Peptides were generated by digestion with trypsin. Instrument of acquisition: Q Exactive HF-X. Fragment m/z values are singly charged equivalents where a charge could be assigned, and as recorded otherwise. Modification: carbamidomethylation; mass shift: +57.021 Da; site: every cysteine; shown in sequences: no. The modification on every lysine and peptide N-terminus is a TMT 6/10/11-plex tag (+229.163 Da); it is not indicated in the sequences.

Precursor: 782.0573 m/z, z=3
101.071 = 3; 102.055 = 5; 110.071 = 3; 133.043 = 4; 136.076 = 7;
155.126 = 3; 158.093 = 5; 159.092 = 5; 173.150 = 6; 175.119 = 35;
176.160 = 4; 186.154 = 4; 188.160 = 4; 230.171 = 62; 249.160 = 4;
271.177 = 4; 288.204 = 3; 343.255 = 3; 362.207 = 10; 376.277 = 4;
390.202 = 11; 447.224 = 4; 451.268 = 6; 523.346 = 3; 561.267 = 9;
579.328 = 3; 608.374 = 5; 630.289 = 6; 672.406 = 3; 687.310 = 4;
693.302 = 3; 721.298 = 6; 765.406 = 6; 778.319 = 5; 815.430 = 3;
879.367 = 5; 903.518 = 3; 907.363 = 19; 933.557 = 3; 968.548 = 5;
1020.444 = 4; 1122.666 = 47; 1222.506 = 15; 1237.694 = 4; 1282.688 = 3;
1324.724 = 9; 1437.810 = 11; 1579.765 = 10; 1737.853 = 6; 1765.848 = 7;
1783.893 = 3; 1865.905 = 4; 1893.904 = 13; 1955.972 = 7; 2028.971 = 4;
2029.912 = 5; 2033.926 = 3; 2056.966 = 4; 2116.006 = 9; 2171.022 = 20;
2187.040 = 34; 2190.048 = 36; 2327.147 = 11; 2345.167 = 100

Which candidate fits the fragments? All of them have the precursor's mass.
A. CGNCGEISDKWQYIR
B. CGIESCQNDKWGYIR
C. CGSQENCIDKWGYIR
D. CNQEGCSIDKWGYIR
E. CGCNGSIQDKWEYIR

It's A: CGNCGEISDKWQYIR.

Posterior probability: 0.99
Identified fragments:
ion	m/z
immonium Q	101.071
immonium E	102.055
immonium C(cam)	133.043
immonium Y	136.076
y1-NH3	158.093
immonium W	159.092
y1	175.119
tag ion	230.171
y2-NH3	271.177
y2	288.204
a1	362.207
b1	390.202
b2	447.224
y3	451.268
b3	561.267
y4	579.328
int KWQ	672.406
a4	693.302
b4	721.298
y5	765.406
b5	778.319
a6	879.367
b6	907.363
b7	1020.444
y6	1122.666
b9	1222.506
y7	1237.694
y8	1324.724
y9	1437.810
b10	1579.765
a11	1737.853
b11	1765.848
y12	1783.893
a12	1865.905
b12	1893.904
a13	2028.971
b13	2056.966